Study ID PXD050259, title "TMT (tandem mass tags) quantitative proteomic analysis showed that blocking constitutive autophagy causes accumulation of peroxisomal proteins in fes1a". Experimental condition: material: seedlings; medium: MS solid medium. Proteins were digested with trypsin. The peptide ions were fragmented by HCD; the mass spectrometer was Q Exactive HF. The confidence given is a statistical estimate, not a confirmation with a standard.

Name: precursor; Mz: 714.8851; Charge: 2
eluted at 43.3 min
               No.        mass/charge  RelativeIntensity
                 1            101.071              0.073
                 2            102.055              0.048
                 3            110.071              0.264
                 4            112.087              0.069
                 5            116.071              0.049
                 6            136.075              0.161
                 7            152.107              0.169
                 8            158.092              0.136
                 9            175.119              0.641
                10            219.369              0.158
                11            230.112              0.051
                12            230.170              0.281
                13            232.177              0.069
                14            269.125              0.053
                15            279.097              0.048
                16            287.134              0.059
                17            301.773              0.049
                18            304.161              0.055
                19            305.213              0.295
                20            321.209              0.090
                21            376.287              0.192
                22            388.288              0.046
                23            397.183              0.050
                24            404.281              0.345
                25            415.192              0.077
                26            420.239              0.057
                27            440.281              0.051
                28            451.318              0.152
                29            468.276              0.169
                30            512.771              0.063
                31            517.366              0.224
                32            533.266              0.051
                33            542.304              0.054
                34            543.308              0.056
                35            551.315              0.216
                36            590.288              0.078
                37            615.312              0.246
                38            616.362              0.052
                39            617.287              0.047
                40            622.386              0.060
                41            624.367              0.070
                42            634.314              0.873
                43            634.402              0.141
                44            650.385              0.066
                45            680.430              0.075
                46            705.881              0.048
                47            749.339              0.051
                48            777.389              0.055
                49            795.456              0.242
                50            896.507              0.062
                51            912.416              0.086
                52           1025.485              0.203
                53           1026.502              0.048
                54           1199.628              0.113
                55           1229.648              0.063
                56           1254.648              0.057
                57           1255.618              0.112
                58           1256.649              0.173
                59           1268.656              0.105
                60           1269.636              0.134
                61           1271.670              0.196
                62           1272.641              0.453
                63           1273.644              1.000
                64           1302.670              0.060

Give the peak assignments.
y5	634.314
y1	175.119
b1	404.281
cleaved tag	305.213
b4	795.456
b2	517.366
y8	1025.485
a1	376.287
immonium Y	136.075
y1-NH3	158.092
y3-NH3	415.192
b3	680.430
immonium Q	101.071
immonium R-NH3	112.087
b5	896.507
y2-NH3	287.134
b8	1254.648
y2	304.161
y4	533.266
y6	749.339
immonium E	102.055
precursor-H2O^2+	705.881
y5-NH3	617.287

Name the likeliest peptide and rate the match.
[+304.2071]-VIYDTTQER - 0.99

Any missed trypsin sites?
There are none.